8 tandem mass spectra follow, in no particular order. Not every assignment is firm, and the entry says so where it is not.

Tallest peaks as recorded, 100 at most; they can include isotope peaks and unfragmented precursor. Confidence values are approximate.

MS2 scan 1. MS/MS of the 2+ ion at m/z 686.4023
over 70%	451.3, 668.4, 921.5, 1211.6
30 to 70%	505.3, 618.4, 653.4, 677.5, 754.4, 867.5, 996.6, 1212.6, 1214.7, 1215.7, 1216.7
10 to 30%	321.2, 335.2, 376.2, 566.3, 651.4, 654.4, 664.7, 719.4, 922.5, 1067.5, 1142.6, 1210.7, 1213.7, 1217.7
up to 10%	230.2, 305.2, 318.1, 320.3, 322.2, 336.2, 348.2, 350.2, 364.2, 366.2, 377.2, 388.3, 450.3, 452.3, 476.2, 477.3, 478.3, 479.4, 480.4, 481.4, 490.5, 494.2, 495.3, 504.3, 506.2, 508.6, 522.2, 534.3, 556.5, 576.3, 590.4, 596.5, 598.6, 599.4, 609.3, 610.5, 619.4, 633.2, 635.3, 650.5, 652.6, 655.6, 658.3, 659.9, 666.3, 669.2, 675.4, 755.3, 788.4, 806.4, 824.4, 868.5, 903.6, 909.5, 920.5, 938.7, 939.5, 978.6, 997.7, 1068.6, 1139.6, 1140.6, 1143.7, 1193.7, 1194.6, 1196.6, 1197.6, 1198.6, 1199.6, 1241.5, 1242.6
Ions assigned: a(1)+ (348.2); b(1)+ (376.2); b(1)+ isotope (377.2); y(1)+ (451.3); y(1)+ isotope (452.3); a(2)+ (477.3); b(2)+ (505.3); b(2)+ isotope (506.2); y(2)+ (566.3); a(3)+ (590.4); b(3)+ (618.4); b(3)+ isotope (619.4); y(3)+ (653.4); y(3)+ isotope (654.4); prec-H2O++ (677.5); b(4)+ (719.4); y(4)+ (754.4); y(4)+ isotope (755.3); b(5)-H2O+ (788.4); b(5)+ (806.4); y(5)+ (867.5); y(5)+ isotope (868.5); b(6)+ (921.5); b(6)+ isotope (922.5); y(6)-H2O+ (978.6); y(6)+ (996.6); y(6)+ isotope (997.7)
Sequence: (tmtpro)-AELTSDK(tmtpro) - 99%

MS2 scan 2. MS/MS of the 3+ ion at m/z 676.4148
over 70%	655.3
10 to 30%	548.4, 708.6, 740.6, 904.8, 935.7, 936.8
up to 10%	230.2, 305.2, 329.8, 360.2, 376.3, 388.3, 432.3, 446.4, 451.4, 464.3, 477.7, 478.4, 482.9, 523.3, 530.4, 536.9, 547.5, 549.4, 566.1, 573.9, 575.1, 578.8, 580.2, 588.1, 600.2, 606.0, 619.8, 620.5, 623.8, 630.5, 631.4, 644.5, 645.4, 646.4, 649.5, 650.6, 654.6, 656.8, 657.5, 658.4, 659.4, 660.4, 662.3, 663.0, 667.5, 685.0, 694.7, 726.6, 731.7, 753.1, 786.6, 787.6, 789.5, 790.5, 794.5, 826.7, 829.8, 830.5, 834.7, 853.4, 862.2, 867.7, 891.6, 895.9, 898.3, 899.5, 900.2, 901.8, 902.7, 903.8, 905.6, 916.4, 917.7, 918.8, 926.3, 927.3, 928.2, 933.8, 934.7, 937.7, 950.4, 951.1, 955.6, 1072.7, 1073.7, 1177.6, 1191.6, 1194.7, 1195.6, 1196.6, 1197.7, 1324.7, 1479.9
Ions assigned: y(1)+ (451.4); b(3)++ (478.4); y(2)+ (548.4); y(2)+ isotope (549.4); b(5)++ (619.8); y(3)-H2O+ (658.4); y(3)-NH3+ (659.4); y(3)-NH3+ isotope (660.4); b(7)++ (740.6); y(4)+ (789.5); y(4)+ isotope (790.5); y(6)+ (1072.7); y(6)+ isotope (1073.7)
Sequence: (tmtpro)-AM(ox)K(tmtpro)PWIQPK(tmtpro) - 99%

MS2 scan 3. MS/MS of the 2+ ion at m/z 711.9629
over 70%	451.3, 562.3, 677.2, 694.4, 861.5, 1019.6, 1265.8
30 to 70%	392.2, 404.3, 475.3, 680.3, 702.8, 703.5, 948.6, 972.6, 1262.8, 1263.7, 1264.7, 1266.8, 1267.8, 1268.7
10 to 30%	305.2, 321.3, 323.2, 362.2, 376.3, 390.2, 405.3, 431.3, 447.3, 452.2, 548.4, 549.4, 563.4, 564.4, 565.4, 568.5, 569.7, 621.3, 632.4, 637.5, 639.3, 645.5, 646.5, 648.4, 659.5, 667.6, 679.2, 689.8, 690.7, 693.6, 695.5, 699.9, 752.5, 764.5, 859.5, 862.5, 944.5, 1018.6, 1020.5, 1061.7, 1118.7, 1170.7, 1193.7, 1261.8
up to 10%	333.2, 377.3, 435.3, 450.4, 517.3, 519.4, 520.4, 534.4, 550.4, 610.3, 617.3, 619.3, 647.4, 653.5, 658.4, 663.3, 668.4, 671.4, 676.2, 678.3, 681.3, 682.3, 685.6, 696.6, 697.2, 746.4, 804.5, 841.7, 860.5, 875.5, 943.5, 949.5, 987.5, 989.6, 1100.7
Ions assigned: b(1)+ (362.2); y(5)++ (431.3); a(2)+ (447.3); y(1)+ (451.3); y(1)+ isotope (452.2); b(2)+ (475.3); a(3)+ (534.4); b(3)+ (562.3); b(3)+ isotope (563.4); y(2)+ (564.4); y(3)-H2O+ or b(4)+ (659.5); prec-H2O++ (702.8); b(5)+ (746.4); y(4)+ (764.5); b(6)+ (859.5); b(6)+ isotope (860.5); y(5)+ (861.5); y(5)+ isotope (862.5); y(6)+ (948.6); y(6)+ isotope (949.5); b(7)+ (972.6); y(7)+ (1061.7)
Sequence: (tmtpro)-GLSPSLLK(tmtpro) - 99%

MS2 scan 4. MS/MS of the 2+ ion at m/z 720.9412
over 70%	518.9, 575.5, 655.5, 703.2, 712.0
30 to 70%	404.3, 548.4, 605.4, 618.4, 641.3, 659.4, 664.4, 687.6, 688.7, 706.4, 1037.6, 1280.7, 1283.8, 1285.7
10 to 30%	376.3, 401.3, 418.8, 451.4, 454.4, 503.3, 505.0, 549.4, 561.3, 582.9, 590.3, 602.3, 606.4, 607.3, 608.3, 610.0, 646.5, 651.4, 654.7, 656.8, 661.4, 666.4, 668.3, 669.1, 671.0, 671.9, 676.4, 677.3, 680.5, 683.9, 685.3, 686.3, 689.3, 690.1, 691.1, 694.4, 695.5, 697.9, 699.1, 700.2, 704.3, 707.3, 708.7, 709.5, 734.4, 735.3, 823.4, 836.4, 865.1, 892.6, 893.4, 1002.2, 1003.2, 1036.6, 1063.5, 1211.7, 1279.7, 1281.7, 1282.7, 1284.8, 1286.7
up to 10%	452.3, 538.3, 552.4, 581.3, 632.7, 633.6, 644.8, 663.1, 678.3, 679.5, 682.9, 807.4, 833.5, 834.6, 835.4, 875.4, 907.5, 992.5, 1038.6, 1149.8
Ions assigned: a(1)+ (376.3); b(1)+ (404.3); b(5)++ (575.5); y(5)+ (605.4); b(6)++ (655.5); prec-H2O++ (712.0); b(2)+ (836.4); b(3)+ (907.5); b(4)+ (1036.6); y(6)+ (1037.6); y(6)+ isotope (1038.6); b(5)+ (1149.8)
Sequence: (tmtpro)-VK(tmtpro)AELC(cam)L - 95%

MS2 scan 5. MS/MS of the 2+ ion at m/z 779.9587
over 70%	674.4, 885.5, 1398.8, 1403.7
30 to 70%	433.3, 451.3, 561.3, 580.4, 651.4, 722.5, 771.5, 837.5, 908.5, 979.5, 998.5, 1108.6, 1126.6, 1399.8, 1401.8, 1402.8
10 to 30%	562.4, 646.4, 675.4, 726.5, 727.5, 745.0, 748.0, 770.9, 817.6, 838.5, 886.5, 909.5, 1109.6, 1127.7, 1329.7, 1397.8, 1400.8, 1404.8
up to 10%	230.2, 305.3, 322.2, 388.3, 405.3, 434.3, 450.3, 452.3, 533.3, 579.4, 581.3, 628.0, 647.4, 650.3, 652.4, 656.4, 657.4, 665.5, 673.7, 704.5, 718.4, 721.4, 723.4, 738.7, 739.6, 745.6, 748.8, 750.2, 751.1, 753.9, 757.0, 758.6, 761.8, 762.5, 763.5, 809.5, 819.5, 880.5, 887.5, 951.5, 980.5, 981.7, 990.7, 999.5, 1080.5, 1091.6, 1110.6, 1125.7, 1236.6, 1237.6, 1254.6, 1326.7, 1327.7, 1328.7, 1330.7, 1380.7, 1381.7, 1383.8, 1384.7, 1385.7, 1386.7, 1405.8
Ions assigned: a(1)+ (405.3); b(1)+ or y(1)-H2O+ (433.3); y(1)+ (451.3); y(1)+ isotope (452.3); a(2)+ (533.3); b(2)+ (561.3); y(2)+ (580.4); y(2)+ isotope (581.3); a(3)+ (646.4); y(3)+ (651.4); y(3)+ isotope (652.4); b(3)-H2O+ (656.4); b(3)+ (674.4); b(3)+ isotope (675.4); y(4)-H2O+ (704.5); y(4)+ (722.5); y(4)+ isotope (723.4); prec-H2O++ (770.9); a(4)+ (809.5); b(4)-H2O+ (819.5); b(4)+ (837.5); b(4)+ isotope (838.5); a(5)+ (880.5); y(5)+ (885.5); y(5)+ isotope (886.5); b(5)+ (908.5); b(5)+ isotope (909.5); b(6)+ (979.5); y(6)+ (998.5); y(6)+ isotope (999.5); b(7)-NH3+ (1091.6); b(7)+ (1108.6); y(7)+ (1126.6); y(7)+ isotope (1127.7)
Sequence: (tmtpro)-QQIYAAEK(tmtpro) - 99%

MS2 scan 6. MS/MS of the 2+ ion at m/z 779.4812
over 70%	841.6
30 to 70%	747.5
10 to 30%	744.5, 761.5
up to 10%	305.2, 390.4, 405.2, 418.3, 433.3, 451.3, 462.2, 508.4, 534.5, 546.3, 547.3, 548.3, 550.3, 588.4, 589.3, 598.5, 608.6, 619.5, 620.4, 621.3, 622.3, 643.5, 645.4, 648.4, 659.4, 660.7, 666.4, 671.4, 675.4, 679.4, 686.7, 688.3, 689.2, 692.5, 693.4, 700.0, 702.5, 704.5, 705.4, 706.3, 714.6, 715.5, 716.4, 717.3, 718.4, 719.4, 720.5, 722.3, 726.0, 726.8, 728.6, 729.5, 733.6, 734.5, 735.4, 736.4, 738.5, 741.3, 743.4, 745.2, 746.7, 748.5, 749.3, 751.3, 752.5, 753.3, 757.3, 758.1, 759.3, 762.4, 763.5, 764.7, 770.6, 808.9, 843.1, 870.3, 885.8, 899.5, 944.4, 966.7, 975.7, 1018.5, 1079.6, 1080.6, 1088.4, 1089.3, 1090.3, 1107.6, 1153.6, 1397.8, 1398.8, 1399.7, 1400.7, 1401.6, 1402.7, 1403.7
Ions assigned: y(1)+ (451.3); b(4)+ (746.7); prec-H2O++ (770.6); a(7)+ (1079.6)
Sequence: (tmtpro)-QLLSTIM(ox)K(tmtpro) - 60%

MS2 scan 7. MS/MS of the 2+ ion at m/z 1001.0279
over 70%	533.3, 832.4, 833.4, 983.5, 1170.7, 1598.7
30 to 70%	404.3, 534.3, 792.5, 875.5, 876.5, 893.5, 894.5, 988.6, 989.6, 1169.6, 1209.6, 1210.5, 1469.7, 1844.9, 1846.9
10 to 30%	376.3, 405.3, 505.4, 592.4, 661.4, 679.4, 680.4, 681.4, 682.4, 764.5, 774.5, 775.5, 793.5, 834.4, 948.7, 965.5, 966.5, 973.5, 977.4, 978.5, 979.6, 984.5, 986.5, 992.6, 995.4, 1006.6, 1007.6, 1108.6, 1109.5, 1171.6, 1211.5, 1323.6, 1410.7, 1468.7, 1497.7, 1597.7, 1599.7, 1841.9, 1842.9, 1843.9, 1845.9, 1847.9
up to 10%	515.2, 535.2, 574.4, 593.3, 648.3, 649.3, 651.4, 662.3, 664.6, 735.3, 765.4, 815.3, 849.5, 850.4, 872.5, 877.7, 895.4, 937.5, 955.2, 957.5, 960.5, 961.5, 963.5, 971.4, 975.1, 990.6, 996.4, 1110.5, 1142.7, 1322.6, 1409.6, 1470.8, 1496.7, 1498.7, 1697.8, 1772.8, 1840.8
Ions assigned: a(1)+ (376.3); b(1)+ (404.3); b(1)+ isotope (405.3); b(2)+ (505.4); y(5)-H2O+ (515.2); y(5)+ (533.3); y(5)+ isotope (534.3); b(3)-H2O+ (574.4); b(3)+ (592.4); b(3)+ isotope (593.3); y(6)+ (648.3); a(4)+ (651.4); b(4)-H2O+ (661.4); b(4)-H2O+ isotope (662.3); b(4)+ (679.4); y(7)+ (735.3); a(5)+ (764.5); b(5)-H2O+ (774.5); b(5)-H2O+ isotope (775.5); b(5)+ (792.5); y(8)-NH3+ (815.3); y(8)+ (832.4); b(6)-H2O+ (875.5); b(6)+ (893.5); y(9)-H2O+ (977.4); y(9)-NH3+ (978.5); b(7)-H2O+ (988.6); y(9)+ (995.4); y(9)+ isotope (996.4); b(7)+ (1006.6); y(10)+ (1108.6); b(8)+ (1169.6); y(11)+ (1209.6); y(12)+ (1322.6); y(13)+ (1409.6); b(11)+ (1468.7); y(14)+ (1496.7); y(15)+ (1597.7)
Sequence: (tmtpro)-VTSSITIYPSDSSSPR - 99%

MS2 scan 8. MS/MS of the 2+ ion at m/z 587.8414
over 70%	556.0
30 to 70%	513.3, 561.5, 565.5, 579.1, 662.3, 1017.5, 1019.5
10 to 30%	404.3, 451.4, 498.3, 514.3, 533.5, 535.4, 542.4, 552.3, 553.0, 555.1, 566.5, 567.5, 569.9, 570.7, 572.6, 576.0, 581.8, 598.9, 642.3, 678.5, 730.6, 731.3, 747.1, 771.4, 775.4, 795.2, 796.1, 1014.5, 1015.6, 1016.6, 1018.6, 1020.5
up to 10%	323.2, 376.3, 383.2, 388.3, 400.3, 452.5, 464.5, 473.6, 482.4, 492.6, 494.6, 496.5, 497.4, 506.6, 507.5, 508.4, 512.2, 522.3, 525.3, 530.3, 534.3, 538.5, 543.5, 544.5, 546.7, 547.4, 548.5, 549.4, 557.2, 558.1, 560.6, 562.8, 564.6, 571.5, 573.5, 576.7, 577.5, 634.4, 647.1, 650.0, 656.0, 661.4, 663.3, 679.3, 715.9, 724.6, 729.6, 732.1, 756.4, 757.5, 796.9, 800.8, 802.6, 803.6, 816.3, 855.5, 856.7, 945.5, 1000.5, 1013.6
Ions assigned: a(1)+ (376.3); y(3)-NH3+ (383.2); y(3)+ (400.3); b(1)+ (404.3); y(4)+ (513.3); y(4)+ isotope (514.3); b(2)+ (533.5); b(2)+ isotope (534.3); prec-H2O++ (579.1); a(3)+ (634.4); y(5)+ (642.3); b(3)+ (662.3); b(3)+ isotope (663.3); y(6)+ (771.4); b(4)+ (775.4); b(6)+ (1000.5)
Sequence: (tmtpro)-VEELPQR - 70%; alternatively (tmtpro)-VEEIPQR - 25%
I/L variants: identical fragment masses.

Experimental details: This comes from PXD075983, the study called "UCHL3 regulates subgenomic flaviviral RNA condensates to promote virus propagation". Species: Homo sapiens. Sample conditions: strain: HEK293; material: streptavidin pulldown of cell lysate; extract: biotinylated proteins (BASU proximity labelling, streptavidin enrichment); mixed conditions: ZIKV sfRNA-BoxB or control RNA motif, Zika virus or mock infection. Protease: trypsin. The peptide ions were fragmented by CID; the mass spectrometer was Q Exactive HF. Fragment tolerance: 0.5 m/z.